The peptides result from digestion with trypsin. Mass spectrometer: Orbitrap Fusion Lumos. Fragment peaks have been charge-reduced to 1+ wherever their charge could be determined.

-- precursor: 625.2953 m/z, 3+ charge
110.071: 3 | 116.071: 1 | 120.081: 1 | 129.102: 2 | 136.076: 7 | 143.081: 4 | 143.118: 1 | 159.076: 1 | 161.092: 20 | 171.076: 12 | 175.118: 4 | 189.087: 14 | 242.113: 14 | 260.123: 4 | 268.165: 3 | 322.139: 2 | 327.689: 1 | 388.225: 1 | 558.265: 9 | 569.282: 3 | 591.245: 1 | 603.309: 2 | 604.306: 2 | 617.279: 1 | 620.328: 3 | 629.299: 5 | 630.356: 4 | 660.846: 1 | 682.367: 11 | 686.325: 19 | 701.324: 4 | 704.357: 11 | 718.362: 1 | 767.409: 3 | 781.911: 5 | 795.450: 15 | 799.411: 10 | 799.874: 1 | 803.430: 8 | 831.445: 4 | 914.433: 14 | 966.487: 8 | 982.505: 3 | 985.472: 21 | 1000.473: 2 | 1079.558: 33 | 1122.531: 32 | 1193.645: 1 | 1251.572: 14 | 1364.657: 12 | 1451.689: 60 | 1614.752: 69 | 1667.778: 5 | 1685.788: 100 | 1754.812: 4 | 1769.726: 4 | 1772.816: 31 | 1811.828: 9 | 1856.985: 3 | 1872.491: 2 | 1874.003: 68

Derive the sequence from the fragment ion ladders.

The precursor's neutral mass is 1872.864 Da, given m/z 625.2953 and charge 3+.

From the C-terminus, the y series, with water plus one proton (19.018) as its origin:
y1 175.118: +156.100 = R
y ion 558.265: +383.147 = a stretch that the mass alone does not identify
y ion 629.299: +71.034 = A
y ion 686.325: +57.026 = G
y ion 799.411: +113.086 = L/I
y ion 914.433: +115.022 = D
y ion 985.472: +71.039 = A
y ion 1122.531: +137.059 = H
y ion 1251.572: +129.041 = E
y ion 1364.657: +113.085 = L/I
y ion 1451.689: +87.032 = S
y ion 1614.752: +163.063 = Y
y ion 1685.788: +71.036 = A
y ion 1772.816: +87.028 = S
Final y -> MH+: 101.06 = T

For the b series, read from the N-terminus and start from a proton (1.007):
b2 189.087: +188.080 = perhaps G + M, or S + T (order unknown)
b3 260.123: +71.036 = A

These steps get as far as TSAYSLEHADLGA<gap 383.147>R, leaving the gaps open. L is written for L/I.

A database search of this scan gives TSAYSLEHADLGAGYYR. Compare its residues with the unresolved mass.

383.147 = GYY (calculated 383.148)
Peptide mass: 1872.864 Da (calculated).

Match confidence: almost certain, 99%
Peak identities: H immonium 110.071, Y immonium 136.076, internal-SA 159.076, a_2 161.092, b_2-H2O 171.076, y_1 175.118, b_2 189.087, b_3-H2O 242.113, b_3 260.123, internal-SAY 322.139, y_4 558.265, y_11-H2O++ 617.279, y_5 629.299, y_6 686.325, y_7 799.411, y_8 914.433, y_9 985.472, y_10 1122.531, y_11 1251.572, y_12 1364.657, y_13 1451.689, y_14 1614.752, y_15-H2O 1667.778, y_15 1685.788, y_16-H2O 1754.812, y_16 1772.816